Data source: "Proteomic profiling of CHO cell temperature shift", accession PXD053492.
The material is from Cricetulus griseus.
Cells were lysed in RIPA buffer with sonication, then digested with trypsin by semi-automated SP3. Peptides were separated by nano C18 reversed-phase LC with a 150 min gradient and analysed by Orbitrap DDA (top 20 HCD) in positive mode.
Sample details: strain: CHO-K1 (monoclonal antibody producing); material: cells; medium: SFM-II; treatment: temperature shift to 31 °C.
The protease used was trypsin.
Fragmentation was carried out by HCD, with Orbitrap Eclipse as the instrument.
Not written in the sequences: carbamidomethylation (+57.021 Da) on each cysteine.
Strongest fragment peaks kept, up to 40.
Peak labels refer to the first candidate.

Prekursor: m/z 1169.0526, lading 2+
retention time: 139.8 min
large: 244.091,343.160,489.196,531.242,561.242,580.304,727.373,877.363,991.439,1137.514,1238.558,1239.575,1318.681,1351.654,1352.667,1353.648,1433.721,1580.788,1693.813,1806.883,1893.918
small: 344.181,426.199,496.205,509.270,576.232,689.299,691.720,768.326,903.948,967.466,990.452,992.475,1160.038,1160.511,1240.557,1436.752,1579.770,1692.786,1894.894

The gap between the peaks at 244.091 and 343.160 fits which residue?
Observed 99.069, residue mass 99.068, matched to valine (V).

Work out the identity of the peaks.
  509.27 y4
  580.30 y5
  727.37 y6
  1318.68 y11
  1433.72 y12
  1580.79 y13
  1806.88 y15
  903.95 y15^2
  1893.92 y16
  244.09 b2
  343.16 b3
  531.24 b5
  1692.79 y14-NH3
  426.20 b4-H2O
  1160.04 p-H2O^2
  489.20 internal-PEFD

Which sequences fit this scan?
QDVTSPEFDPFFSLFAFTNK (prob. 0.99)

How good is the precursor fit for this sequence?
A theoretical m/z of 1169.0573 puts the error at -4.0 ppm.